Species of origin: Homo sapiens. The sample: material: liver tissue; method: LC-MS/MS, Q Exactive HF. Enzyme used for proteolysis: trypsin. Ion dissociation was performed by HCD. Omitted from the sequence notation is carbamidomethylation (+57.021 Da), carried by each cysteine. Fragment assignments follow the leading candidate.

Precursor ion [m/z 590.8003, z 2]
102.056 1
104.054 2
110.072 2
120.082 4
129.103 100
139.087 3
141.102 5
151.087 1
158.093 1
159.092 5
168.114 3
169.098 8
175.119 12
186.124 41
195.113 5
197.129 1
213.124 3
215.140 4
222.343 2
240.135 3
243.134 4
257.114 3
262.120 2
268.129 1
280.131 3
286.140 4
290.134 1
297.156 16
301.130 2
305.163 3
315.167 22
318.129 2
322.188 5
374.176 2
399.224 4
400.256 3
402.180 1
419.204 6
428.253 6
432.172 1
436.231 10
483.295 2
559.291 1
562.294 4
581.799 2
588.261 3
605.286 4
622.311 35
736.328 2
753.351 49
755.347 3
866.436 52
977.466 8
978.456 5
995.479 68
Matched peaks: y1 = 175.12 | y2 = 322.19 | y3 = 436.23 | y4 = 622.31 | y5 = 753.35 | y6 = 866.44 | y7 = 995.48 | y8^2+ = 562.29 | b2 = 186.12 | b3 = 315.17 | b4 = 428.25 | b5 = 559.29 | y1-NH3 = 158.09 | y2-NH3 = 305.16 | y3-NH3 = 419.20 | y4-NH3 = 605.29 | y5-NH3 = 736.33 | y7-H2O = 977.47 | y7-NH3 = 978.46 | b2-H2O = 168.11 | b2-NH3 = 169.10 | b3-H2O = 297.16 | a4 = 400.26 | p-H2O^2+ = 581.80 | internal EL-CO = 215.14 | internal EL = 243.13 | internal NF = 262.12 | internal MW-CO = 290.13 | internal WN = 301.13 | internal MW = 318.13 | internal ELM = 374.18 | internal MWN = 432.17 | imm. E = 102.06 | imm. M = 104.05 | imm. F = 120.08 | imm. W = 159.09
Best candidate: GKELMWNFR
Certainty: 99%
Calculated monoisotopic mass: 1179.5859 Da
Bonds covered: 8 of 8
Observed mass: 1179.586 Da
Order taken from the database: none